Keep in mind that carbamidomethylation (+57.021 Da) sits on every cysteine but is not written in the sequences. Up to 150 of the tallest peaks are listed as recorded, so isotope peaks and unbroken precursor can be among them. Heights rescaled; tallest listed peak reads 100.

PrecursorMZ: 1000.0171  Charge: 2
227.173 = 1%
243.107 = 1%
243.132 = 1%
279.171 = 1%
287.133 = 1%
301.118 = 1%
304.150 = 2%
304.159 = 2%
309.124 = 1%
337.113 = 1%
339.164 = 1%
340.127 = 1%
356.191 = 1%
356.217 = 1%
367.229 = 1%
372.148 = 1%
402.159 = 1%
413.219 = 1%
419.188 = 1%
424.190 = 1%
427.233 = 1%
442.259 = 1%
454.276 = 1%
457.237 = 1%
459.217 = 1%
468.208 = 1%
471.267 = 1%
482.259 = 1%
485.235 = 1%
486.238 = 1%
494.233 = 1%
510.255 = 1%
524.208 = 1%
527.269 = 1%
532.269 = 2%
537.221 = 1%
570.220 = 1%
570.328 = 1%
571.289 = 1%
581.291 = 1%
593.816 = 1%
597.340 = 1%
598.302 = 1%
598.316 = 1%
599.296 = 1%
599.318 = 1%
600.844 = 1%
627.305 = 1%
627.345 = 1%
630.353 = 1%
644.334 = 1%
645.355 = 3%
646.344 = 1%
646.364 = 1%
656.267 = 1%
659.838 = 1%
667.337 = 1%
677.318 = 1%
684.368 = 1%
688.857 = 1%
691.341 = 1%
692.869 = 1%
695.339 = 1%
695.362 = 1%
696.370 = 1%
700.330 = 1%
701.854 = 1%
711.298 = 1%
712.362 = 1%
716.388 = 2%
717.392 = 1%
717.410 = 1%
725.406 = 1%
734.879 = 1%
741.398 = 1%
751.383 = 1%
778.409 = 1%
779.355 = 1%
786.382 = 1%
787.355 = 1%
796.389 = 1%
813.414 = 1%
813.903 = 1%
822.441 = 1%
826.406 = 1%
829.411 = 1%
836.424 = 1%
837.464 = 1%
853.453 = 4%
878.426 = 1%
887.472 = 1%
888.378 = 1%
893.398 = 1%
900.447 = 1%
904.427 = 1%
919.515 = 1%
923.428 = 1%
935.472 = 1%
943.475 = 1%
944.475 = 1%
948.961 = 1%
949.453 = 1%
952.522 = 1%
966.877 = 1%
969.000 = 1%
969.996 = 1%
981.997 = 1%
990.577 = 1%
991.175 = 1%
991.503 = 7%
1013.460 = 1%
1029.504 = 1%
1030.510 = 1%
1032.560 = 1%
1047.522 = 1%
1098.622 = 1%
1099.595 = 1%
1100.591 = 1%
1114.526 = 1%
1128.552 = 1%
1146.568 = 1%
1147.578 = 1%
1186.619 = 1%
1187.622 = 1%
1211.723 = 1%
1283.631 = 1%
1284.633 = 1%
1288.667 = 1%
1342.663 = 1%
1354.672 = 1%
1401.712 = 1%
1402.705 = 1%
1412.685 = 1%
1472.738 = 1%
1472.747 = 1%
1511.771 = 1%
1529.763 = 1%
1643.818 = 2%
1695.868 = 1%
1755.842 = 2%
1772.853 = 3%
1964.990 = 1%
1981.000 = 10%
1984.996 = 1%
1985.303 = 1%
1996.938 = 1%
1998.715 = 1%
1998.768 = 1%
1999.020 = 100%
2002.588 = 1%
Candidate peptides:
1) LLENGANTSFVHALLDER (prob. 99%)
Mods: none
Elemental formula: C87H139N25O29
Error: +1.3 ppm
Share of listed intensity explained: 81%
Bond coverage: 16 of 17
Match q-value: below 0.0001
Protein's organism: Caulobacter vibrioides
Precursor neutral mass: 1998.020 Da
Peak annotations: 227.173 = b2+, 243.107 = int. NGA, 287.133 = y2-NH3+, 304.159 = y2+, 356.217 = b3+, 372.148 = int. ENGA, 402.159 = y3-NH3+, 419.188 = y3+, 510.255 = b5-NH3+, 532.269 = y4+, 581.291 = b6-NH3+, 593.816 = y10++, 598.316 = b6+, 599.318 = b6+ iso1, 627.345 = y5-H2O+, 644.334 = y11++, 645.355 = y5+, 646.364 = y5+ iso1, 684.368 = a7+, 695.339 = b7-NH3+, 712.362 = b7+, 716.388 = y6+, 717.392 = y6+ iso1, 796.389 = b8-NH3+, 813.414 = b8+, 813.903 = y15-NH3++, 836.424 = y7-NH3+, 853.453 = y7+, 878.426 = y16-NH3++, 900.447 = b9+, 904.427 = b17-NH3++, 943.475 = y17++, 952.522 = y8+, 991.503 = precursor-NH3++, 1029.504 = b10-H2O+, 1030.510 = b10-H2O+ iso1, 1047.522 = b10+, 1099.595 = y9+, 1100.591 = y9+ iso1, 1128.552 = b11-H2O+, 1146.568 = b11+, 1186.619 = y10+, 1187.622 = y10+ iso1, 1283.631 = b12+, 1284.633 = b12+ iso1, 1354.672 = b13+, 1401.712 = y12+, 1402.705 = y12+ iso1, 1472.747 = y13+, 1511.771 = y14-H2O+, 1529.763 = y14+, 1643.818 = y15+, 1695.868 = b16+, 1755.842 = y16-NH3+, 1772.853 = y16+, 1999.020 = precursor+

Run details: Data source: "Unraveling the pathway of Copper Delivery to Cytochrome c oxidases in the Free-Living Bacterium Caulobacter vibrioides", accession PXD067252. The biological source of the sample is Caulobacter vibrioides NA1000. Conditions of this sample: strain: NA1000; material: whole cells. Digest: trypsin. Measurements were performed with timsTOF Pro as the instrument.